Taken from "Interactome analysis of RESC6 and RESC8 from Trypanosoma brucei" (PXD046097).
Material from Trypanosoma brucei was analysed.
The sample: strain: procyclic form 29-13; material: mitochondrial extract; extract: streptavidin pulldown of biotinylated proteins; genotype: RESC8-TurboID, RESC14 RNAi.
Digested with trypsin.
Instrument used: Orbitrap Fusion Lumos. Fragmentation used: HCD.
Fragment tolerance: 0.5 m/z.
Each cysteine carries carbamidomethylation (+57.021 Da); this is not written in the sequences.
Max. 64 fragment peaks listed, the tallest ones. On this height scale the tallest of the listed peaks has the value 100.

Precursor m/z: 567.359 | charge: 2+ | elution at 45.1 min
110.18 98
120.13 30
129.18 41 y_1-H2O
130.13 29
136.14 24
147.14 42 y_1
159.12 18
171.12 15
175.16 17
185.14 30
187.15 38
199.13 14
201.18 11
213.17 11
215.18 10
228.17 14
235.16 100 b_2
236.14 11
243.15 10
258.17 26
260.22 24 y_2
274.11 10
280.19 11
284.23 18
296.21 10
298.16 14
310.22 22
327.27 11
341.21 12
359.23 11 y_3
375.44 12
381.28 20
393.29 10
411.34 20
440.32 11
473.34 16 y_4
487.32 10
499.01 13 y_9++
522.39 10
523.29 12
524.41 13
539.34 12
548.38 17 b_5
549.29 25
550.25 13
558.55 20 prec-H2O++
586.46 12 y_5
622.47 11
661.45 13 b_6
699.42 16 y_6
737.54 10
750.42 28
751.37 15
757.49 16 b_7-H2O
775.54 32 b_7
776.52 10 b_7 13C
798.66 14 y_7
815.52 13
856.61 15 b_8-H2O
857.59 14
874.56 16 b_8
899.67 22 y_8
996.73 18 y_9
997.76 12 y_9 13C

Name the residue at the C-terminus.
K = lysine.

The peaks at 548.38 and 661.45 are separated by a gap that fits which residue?
Delta = 113.07; match: leucine or isoleucine (L/I) (residue mass 113.08).

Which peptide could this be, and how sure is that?
HPTVIINVLK
Match confidence: 99%

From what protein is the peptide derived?
Uncharacterized protein (Tb09.211.1470, Q38E08), residues 217 to 226.

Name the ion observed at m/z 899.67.
You are looking at y_8 at m/z 899.67, which corresponds to the last 8 residues (TVIINVLK), charge 1+.

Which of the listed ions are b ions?
b2, b5, b6, b7 and b8.